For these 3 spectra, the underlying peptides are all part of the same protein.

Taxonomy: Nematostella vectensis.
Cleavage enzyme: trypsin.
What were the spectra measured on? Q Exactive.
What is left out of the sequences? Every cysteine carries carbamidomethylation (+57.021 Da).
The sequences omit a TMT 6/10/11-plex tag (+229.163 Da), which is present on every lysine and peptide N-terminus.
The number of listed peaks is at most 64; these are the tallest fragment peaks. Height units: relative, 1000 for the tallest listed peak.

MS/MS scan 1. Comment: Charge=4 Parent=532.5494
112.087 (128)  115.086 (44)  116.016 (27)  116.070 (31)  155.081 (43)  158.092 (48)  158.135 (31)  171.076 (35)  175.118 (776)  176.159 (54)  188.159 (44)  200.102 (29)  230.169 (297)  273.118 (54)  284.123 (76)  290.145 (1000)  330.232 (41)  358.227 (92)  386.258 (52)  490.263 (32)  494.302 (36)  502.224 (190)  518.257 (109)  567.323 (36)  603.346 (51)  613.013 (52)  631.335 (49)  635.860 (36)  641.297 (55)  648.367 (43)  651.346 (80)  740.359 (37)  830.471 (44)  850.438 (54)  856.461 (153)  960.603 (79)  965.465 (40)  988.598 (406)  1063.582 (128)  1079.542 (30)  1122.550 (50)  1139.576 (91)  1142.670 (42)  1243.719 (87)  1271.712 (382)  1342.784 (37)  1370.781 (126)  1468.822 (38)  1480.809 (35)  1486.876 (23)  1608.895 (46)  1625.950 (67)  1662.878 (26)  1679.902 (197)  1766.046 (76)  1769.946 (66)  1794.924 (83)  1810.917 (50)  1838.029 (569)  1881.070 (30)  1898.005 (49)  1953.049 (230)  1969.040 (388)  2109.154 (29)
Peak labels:
ion	m/z
y1 +R	175.118
y2 +N[Deamidated]	290.145
y4 +PD	502.224
y7 +VVR	856.461
y10 +PGE	1139.576
y13 +CIK	1769.946
b1 +Q	358.227
b2 +C	518.257
b3 +I	631.335
b4 +K	988.598
b6 +PG	1142.670
b7 +E	1271.712
b8 +V	1370.781
b10 +VR	1625.950
b12 +PD	1838.029
b13 +N[Deamidated]	1953.049
y1-NH3	158.092
y2-NH3	273.118
y5-NH3	641.297
y6-NH3	740.359
y10-NH3	1122.550
a1	330.232
a2	490.263
a3	603.346
a4	960.603
a7	1243.719
a8	1342.784
int. PG	155.081
int. PGE	284.123
immonium R-NH3	112.087
tag ion	230.169
Top candidate: QCIKPGEVVRPDN[Deamidated]R (0.99)

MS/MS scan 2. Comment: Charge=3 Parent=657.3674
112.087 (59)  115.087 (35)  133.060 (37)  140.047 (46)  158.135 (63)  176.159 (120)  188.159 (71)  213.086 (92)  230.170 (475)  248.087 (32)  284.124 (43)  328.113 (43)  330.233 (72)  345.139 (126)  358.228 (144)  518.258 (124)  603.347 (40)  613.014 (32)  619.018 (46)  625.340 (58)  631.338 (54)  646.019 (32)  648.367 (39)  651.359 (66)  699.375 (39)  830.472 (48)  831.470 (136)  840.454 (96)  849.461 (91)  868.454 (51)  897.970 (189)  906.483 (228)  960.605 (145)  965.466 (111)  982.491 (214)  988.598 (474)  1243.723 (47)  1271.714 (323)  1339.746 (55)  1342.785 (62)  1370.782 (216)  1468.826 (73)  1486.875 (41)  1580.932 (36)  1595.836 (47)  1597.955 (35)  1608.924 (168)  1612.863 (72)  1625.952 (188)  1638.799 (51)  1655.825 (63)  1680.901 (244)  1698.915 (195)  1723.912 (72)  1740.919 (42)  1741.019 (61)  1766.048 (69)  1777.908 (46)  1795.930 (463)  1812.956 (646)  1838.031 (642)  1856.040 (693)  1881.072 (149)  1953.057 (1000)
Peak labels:
ion	m/z
y1 +N	133.060
y2 +D	248.087
y3 +P	345.139
y6 +VVR	699.375
y9 +PGE	982.491
y10 +K	1339.746
y12 +CI	1612.863
b1 +Q	358.228
b2 +C	518.258
b3 +I	631.338
b4 +K	988.598
b7 +PGE	1271.714
b8 +V	1370.782
b10 +VR	1625.952
b12 +PD	1838.031
y3-NH3	328.113
y9-NH3	965.466
y12-NH3	1595.836
b10-NH3	1608.924
a1	330.233
a3	603.347
a4	960.605
a7	1243.723
a8	1342.785
a10	1597.955
p-H2O^3	651.359
int. PGE	284.124
immonium R-NH3	112.087
tag ion	230.170
Top candidate: QCIKPGEVVRPDN (0.99)

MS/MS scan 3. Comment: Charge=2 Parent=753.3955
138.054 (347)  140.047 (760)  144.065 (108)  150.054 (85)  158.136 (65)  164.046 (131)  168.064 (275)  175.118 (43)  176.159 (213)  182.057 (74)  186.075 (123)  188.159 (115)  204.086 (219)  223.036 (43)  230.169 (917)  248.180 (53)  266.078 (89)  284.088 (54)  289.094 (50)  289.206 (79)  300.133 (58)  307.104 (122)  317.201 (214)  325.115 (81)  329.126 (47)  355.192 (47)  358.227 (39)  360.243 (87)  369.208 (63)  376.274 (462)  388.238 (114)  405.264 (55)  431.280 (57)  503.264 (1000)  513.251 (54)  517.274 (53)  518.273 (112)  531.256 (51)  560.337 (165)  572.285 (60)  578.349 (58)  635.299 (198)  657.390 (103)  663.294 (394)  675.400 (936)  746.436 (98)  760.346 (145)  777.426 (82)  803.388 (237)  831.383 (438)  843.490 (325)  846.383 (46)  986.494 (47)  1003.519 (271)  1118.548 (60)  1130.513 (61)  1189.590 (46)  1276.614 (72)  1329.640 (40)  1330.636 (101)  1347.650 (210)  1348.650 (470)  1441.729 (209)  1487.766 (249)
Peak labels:
ion	m/z
y1 +K	376.274
y2 +W[Oxidation]	578.349
y3 +P	675.400
y4 +A	746.436
y5 +P	843.490
y6 +C	1003.519
y7 +D	1118.548
y8 +A	1189.590
b1 +S	317.201
b2 +A	388.238
b3 +D	503.264
b4 +C	663.294
b5 +P	760.346
b6 +A	831.383
b8 +PW[Oxidation]	1130.513
y2-H2O	560.337
y3-H2O	657.390
y6-NH3	986.494
a1	289.206
a2	360.243
a4	635.299
a6	803.388
int. PW[Oxidation]	300.133
int. CPA	329.126
tag ion	230.169
Top candidate: SADCPAPW[Oxidation]K (0.85) / another sequence or form (0.15)

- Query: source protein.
  WAP domain-containing protein (NEMVEDRAFT_v1g113727, A7SCV5).

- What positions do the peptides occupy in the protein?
  SADCPAPWK (166-174), QCIKPGEVVRPDN (207-219), QCIKPGEVVRPDNR (207-220).

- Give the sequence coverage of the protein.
  covered=23; length=326 residues; coverage=7%